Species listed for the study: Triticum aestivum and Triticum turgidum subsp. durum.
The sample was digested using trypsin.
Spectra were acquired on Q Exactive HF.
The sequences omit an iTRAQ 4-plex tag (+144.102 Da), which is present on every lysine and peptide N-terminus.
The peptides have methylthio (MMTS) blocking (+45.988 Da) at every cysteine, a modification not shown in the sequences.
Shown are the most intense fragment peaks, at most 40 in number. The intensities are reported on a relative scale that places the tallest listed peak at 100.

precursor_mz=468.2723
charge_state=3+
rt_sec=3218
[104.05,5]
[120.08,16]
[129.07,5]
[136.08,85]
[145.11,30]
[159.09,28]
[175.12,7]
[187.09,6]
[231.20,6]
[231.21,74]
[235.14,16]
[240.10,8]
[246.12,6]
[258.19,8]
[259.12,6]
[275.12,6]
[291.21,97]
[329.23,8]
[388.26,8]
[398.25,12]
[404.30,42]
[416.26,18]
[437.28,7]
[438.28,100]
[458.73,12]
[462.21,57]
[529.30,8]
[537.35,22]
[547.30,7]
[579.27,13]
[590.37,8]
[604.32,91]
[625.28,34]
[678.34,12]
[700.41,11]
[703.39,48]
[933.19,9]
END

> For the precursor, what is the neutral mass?
1401.795 Da, i.e. (m/z − 1.00728) × 3.

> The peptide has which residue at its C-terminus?
Residue: lysine (K).

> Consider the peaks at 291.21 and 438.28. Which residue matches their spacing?
Observed 147.07, residue mass 147.07, matched to phenylalanine (F).

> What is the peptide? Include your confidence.
IASMGVYVFK - firm

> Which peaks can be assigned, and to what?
{"imm M": 104.05, "imm F": 120.08, "imm Y": 136.08, "tag ion": 145.11, "b1": 258.19, "y1": 291.21, "b2": 329.23, "b3-H2O": 398.25, "b3": 416.26, "y2": 438.28, "b4-H2O": 529.30, "y3": 537.35, "b4": 547.30, "b5": 604.32, "y4": 700.41, "b6": 703.39}

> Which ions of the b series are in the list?
b1, b2, b3, b4, b5 and b6.

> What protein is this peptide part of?
Glucose-1-phosphate adenylyltransferase large subunit, chloroplastic/amyloplastic (AGP-L, P12299, Triticum aestivum), residues 300 to 309; number of other genes with the same peptide: 6.

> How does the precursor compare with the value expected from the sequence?
Theoretical m/z = 468.2717, thus error = +1.2 ppm.